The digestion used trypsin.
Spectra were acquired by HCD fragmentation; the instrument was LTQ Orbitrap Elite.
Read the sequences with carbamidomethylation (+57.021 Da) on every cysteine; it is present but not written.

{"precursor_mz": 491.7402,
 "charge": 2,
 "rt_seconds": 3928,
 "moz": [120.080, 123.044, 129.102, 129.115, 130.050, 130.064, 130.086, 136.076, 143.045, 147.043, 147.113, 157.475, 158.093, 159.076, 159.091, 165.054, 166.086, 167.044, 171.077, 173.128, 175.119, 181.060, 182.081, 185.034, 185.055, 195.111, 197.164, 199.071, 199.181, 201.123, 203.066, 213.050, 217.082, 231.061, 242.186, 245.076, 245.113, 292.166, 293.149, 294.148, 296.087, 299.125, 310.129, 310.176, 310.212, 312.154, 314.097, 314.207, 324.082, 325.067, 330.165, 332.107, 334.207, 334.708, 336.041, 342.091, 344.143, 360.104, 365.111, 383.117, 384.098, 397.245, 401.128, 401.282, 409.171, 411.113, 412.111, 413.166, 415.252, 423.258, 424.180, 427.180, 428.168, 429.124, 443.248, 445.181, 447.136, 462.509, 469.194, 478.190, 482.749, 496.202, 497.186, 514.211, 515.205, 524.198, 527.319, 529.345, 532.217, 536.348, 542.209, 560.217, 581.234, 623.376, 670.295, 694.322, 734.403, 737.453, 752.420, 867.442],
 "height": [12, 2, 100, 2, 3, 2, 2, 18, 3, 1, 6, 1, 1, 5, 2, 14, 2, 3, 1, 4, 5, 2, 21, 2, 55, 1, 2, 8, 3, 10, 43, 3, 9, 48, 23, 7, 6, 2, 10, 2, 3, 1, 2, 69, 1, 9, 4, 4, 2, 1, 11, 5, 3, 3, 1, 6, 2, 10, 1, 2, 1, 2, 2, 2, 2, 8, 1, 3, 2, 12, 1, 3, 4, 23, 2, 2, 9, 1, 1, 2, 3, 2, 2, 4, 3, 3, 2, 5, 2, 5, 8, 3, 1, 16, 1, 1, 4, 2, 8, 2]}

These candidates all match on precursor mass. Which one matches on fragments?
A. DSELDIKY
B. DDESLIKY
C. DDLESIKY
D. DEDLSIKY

Choice B, DDESLIKY.

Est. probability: 99%
Fragment matches: 182.081 [y1], 310.176 [y2], 423.258 [y3], 536.348 [y4], 623.376 [y5], 752.420 [y6], 867.442 [y7], 231.061 [b2], 360.104 [b3], 447.136 [b4], 560.217 [b5], 292.166 [y2-H2O], 293.149 [y2-NH3], 734.403 [y6-H2O], 213.050 [b2-H2O], 342.091 [b3-H2O], 429.124 [b4-H2O], 542.209 [b5-H2O], 203.066 [a2], 332.107 [a3], 173.128 [int SL-CO], 199.071 [int ES-H2O], 201.123 [int SL], 217.082 [int ES], 242.186 [int IK], 245.076 [int DE], 312.154 [int ESL-H2O], 314.207 [int SLI], 330.165 [int ESL], 443.248 [int ESLI], 136.076 [imm Y]